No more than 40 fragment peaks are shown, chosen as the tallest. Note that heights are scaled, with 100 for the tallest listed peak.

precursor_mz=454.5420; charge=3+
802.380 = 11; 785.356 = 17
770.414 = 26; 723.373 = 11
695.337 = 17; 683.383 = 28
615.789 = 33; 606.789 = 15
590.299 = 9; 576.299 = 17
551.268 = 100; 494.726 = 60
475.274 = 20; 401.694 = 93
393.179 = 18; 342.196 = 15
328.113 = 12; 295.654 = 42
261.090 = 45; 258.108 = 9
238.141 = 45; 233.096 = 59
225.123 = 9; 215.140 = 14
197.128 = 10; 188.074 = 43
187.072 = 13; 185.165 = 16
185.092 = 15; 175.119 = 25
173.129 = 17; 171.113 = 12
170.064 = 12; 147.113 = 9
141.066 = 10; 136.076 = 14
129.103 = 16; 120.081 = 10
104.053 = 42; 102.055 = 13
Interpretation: MELGEPDDSGRR, secure, 99%
Mods: none | Elemental formula: C53H88N18O22S | Theoretical neutral mass: 1360.6041 Da | Share of listed intensity explained: 68% | Cleavages seen: 7 of 11 | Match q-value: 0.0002 | Organism: Clostridioides difficile | Order not fixed by the main ion series: G4-E5, P6-D7, S9-R11
Annotated peaks: 551.268 = y10++; 401.694 = y7++; 494.726 = y9++; 233.096 = a2+; 261.090 = b2+; 238.141 = y4++; 295.654 = y5++; 104.053 = immonium M; 615.789 = y11++; 175.119 = y1+; 475.274 = y4+; 393.179 = y7-NH3++; 785.356 = y7-NH3+; 606.789 = y11-H2O++; 102.055 = immonium E; 187.072 = internal GE; 171.113 = internal LG; 328.113 = internal PDD; 802.380 = y7+; 590.299 = y5+

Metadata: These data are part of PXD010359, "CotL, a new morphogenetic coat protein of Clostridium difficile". Origin (species): Clostridioides difficile 630. Sample details: strain: 630; material: spores; extract: total spore proteins, urea 8 M. Enzyme used for proteolysis: trypsin. Instrument = Q Exactive HF; fragmentation = HCD.